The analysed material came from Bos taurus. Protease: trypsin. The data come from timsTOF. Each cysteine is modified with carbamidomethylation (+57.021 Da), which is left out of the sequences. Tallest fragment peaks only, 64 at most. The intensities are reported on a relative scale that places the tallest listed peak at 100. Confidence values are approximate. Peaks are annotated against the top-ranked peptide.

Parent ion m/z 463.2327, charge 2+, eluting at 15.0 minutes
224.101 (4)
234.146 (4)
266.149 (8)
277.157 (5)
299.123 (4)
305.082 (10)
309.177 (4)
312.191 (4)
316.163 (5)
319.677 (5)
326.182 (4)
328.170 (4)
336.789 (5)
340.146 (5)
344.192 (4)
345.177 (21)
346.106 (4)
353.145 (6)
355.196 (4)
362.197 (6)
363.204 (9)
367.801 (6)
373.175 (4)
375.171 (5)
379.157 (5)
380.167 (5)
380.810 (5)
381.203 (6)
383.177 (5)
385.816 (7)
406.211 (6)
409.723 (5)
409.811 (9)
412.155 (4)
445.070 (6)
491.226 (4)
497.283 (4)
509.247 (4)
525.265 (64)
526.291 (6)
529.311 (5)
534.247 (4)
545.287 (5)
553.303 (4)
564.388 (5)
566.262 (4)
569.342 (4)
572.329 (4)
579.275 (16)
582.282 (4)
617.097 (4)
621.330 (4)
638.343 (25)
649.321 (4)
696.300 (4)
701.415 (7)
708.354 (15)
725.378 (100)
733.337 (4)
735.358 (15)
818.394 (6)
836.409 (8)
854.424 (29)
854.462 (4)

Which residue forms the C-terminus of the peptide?
Lysine (K)

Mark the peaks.
362.20 y3, 525.27 y4, 638.34 y5, 319.68 y5++, 854.42 y7, 344.19 y3-H2O, 345.18 y3-NH3, 621.33 y5-NH3, 836.41 y7-H2O, 379.16 int YSQ

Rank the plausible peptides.
ASEIYSQK, very likely; alternatively AESIYSQK, long shot

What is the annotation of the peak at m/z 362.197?
The ion y3 gives the peak at m/z 362.197; it corresponds to the last 3 residues (SQK), charge 1+.

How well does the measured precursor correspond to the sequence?
Referenced to the computed m/z of 463.2349, the error is -4.8 ppm.

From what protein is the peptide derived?
Nebulette (NEBL, F1MF57), residues 550 to 557.

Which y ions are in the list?
y3, y4, y5 and y7.